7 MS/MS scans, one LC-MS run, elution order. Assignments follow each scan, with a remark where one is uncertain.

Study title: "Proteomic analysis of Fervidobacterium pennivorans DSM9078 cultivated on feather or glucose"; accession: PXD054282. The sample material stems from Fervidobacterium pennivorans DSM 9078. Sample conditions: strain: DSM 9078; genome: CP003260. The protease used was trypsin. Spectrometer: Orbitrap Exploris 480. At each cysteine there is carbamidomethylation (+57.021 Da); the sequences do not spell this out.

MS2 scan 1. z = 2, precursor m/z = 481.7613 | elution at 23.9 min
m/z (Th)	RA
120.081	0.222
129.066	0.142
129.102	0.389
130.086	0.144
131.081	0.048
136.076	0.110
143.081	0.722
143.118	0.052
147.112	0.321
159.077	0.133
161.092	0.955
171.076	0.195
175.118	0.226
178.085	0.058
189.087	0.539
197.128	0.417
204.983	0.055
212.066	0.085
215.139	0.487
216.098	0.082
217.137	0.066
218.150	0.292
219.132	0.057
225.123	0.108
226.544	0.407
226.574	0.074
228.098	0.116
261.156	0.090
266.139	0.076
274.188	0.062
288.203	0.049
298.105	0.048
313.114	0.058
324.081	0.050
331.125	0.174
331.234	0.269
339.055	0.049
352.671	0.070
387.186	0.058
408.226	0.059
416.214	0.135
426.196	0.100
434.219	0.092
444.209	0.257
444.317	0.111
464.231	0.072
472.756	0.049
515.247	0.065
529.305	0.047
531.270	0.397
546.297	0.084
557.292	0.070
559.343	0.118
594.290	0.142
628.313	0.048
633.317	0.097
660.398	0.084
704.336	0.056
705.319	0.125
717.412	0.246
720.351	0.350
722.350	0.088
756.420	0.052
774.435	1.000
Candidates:
1. STGGTDIIAK	0.99
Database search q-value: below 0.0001
Ion assignments: y8 (774.435), a2 (161.092), b2 (189.087), y1-H2O (129.102), y1 (147.112), y2 (218.150), y3 (331.234), y7 (717.412), b2-H2O (171.076), internal-GGTD (331.125), y1-NH3 (130.086), y5 (559.343), b3-H2O (228.098), y4 (444.317), y6 (660.398), internal-TGG (216.098), internal-GTDI (387.186), y8-H2O (756.420), precursor-H2O^2 (472.756)

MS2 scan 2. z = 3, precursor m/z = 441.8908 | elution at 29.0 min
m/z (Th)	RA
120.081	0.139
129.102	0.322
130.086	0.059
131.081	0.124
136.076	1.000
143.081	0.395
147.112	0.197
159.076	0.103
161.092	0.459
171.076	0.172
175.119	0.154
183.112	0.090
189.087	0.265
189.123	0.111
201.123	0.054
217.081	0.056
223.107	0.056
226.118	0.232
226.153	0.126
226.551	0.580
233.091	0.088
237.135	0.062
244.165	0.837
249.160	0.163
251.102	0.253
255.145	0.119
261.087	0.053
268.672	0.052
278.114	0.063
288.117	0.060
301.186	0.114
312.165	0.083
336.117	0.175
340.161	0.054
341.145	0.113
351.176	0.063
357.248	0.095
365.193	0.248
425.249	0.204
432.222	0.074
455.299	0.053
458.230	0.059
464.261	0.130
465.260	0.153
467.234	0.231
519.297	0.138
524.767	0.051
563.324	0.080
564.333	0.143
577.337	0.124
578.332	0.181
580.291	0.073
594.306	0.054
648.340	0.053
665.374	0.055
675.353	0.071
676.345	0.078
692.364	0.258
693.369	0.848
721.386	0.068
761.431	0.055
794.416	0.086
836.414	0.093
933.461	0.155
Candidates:
1. LYNPDEYKGPK	0.99
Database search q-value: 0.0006
Species: Fervidobacterium pennivorans
Ion assignments: imm(Y) (136.076), y2 (244.165), y1-H2O (129.102), y8^2 (467.234), y1 (147.112), a2 (249.160), y8 (933.461), y2-H2O (226.153), y3 (301.186), y7 (836.414), y6 (721.386), y1-NH3 (130.086), y8-H2O^2 (458.230)

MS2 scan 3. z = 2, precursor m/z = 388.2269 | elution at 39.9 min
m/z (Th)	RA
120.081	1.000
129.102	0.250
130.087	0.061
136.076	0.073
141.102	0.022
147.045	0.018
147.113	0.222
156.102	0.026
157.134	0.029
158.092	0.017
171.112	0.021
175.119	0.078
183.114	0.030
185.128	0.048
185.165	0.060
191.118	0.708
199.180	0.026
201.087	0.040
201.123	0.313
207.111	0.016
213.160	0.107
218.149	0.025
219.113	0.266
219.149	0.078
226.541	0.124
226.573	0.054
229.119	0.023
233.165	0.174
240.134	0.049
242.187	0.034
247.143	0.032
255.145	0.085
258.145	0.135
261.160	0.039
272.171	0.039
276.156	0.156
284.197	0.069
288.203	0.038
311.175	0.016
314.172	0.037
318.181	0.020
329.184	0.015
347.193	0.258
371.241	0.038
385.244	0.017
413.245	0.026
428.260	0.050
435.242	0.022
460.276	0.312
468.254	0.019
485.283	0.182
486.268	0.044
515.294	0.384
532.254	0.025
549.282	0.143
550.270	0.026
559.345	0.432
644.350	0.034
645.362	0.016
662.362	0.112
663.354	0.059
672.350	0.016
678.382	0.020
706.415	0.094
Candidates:
1. LFSGVPR	0.99
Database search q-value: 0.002
Species: Fervidobacterium pennivorans
Ion assignments: imm(F) (120.081), y5 (515.294), a2 (233.165), y6 (662.362), y2-NH3 (255.145), y1 (175.119), y4 (428.260), b5-H2O (486.268), b2 (261.160), y2 (272.171), y3 (371.241), y6-H2O (644.350), y1-NH3 (158.092)

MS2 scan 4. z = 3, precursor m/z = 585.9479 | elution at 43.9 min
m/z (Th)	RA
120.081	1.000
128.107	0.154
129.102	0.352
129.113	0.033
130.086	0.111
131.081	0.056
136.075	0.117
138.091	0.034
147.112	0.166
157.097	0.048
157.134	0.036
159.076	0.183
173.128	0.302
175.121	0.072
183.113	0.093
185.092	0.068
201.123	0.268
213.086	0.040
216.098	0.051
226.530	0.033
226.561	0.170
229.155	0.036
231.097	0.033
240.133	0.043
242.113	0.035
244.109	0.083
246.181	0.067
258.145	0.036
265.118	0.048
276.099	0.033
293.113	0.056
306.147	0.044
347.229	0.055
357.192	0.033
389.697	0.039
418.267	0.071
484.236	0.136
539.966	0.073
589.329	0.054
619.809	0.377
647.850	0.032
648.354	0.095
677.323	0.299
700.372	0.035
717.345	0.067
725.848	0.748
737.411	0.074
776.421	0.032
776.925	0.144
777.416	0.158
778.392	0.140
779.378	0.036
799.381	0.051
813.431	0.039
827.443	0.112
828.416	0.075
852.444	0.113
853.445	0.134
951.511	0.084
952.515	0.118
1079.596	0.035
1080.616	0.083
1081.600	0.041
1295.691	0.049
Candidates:
1. TGFPDGTYRGDEAITR	0.90
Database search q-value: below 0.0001
Species: Fervidobacterium pennivorans
Ion assignments: imm(F) (120.081), y13^2 (725.848), y11^2 (619.809), y12^2 (677.323), b2 (159.076), y13^3 (484.236), imm(Y) (136.075), y1 (175.121), internal-PD-CO (185.092), a2 (131.081), y5 (589.329), y14^2 (799.381), internal-TY (265.118), b3 (306.147), internal-PD (213.086), imm(R) (129.113)

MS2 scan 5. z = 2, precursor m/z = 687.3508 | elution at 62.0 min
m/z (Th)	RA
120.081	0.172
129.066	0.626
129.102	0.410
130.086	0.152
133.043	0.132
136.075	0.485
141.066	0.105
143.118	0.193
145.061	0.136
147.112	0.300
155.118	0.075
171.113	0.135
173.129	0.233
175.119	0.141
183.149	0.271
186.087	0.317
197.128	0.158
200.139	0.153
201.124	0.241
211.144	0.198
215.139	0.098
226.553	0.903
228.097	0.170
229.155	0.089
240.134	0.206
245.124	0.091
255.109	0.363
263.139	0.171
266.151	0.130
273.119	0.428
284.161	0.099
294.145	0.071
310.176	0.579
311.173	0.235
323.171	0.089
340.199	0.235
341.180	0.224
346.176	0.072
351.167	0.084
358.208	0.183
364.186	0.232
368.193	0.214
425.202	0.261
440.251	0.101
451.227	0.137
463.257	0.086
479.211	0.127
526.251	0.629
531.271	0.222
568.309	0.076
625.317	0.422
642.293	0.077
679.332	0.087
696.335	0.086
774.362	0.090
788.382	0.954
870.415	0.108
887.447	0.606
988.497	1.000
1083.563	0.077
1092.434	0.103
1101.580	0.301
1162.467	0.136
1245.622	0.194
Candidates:
1. GAGSLTVYVTDYK	0.99
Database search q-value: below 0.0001
Species: Fervidobacterium pennivorans
Ion assignments: y8 (988.497), y6 (788.382), y4 (526.251), b2 (129.066), y7 (887.447), y2 (310.176), imm(Y) (136.075), b4 (273.119), y5 (625.317), y1-H2O (129.102), b4-H2O (255.109), b3 (186.087), y9 (1101.580), y1 (147.112), y3 (425.202), internal-SL (201.124), internal-SL-CO (173.129), internal-TVY (364.186), b5-H2O (368.193), internal-VY (263.139), internal-LT-H2O (197.128), y1-NH3 (130.086), internal-GS (145.061), internal-YVTD (479.211), y7-NH3 (870.415), internal-LT (215.139), a4 (245.124), internal-TVYV (463.257), y9-H2O (1083.563), b7-H2O (568.309), internal-TVY-H2O (346.176)

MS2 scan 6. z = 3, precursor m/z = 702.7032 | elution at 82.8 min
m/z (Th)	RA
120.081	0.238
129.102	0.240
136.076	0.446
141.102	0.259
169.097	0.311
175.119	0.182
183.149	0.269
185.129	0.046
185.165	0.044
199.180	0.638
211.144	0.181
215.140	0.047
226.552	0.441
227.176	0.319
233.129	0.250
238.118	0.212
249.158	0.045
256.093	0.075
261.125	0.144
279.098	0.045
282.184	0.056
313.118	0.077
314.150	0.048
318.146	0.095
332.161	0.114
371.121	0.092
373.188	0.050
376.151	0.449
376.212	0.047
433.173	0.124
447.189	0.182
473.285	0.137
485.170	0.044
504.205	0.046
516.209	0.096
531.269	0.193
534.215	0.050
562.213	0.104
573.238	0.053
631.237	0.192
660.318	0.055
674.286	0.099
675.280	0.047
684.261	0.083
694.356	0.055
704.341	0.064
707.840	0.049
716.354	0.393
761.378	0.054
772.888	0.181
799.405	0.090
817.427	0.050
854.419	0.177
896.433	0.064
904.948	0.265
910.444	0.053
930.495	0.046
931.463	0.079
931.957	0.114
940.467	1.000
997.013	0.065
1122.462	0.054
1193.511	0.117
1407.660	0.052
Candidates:
1. LIATYLPQALSNPNDLNAR plus a sodium ion in place of a proton (+21.982 Da), site not determined	0.40
Ion assignments: y17^2 (940.467), a2 (199.180), imm(Y) (136.076), y13^2 (716.354), b2 (227.176), internal-LP-CO (183.149), y16^2 (904.948), y1 (175.119), internal-LP (211.144), y14^2 (772.888), y15^2 (854.419), y4 (473.285), y17-NH3^2 (931.957), y17-H2O^2 (931.463), y18^2 (997.013), y16-NH3^2 (896.433), y13-NH3^2 (707.840), internal-IA (185.129)

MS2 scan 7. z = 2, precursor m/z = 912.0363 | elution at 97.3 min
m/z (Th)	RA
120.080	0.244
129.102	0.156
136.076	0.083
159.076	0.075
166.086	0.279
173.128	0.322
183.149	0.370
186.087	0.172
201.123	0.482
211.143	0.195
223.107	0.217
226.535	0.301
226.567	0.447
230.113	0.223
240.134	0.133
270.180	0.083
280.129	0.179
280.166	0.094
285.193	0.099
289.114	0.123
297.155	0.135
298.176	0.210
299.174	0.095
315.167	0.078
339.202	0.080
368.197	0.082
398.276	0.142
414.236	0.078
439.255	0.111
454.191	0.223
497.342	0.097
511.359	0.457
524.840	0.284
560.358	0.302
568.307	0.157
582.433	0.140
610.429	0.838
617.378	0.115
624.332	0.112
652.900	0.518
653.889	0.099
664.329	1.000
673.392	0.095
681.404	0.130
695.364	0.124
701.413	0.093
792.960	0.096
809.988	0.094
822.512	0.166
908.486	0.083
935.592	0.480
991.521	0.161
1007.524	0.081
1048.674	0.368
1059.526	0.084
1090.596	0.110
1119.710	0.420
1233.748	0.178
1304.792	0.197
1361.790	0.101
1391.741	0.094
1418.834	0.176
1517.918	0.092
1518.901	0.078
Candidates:
1. KGVLIVPDILANAGGVTVS	0.99
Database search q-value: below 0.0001
Species: Fervidobacterium pennivorans
Ion assignments: b6 (610.429), b13^2 (652.900), b9 (935.592), b5 (511.359), b11 (1119.710), b10 (1048.674), b11^2 (560.358), b10^2 (524.840), b13 (1304.792), b12 (1233.748), b15 (1418.834), internal-AGG (186.087), b8 (822.512), b4 (398.276), a6 (582.433), b14^2 (681.404), b12^2 (617.378), internal-PDILAN (624.332), internal-PDIL (439.255), b3 (285.193), b17^2 (809.988), b15-NH3^2 (701.413), b16 (1517.918), internal-GVL (270.180), internal-GGVT (315.167)